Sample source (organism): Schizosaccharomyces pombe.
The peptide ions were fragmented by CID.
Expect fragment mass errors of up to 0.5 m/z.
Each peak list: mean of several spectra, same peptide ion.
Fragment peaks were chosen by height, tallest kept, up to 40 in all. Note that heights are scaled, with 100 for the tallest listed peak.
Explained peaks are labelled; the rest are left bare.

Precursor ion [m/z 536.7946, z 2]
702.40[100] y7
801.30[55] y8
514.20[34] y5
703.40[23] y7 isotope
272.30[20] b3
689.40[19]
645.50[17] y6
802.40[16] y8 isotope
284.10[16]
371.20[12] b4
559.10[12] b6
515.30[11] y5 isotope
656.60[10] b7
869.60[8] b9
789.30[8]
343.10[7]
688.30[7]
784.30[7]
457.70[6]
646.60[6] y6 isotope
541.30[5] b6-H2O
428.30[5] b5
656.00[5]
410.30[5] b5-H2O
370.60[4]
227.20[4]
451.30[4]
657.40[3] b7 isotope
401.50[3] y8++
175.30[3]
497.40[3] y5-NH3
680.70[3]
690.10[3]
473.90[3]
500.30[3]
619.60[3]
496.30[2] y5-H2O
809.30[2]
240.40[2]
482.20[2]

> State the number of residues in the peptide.
A total of 11 residues.

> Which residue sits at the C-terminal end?
Lysine (K)

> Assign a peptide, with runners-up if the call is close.
TGIVGMPNVGK (confident)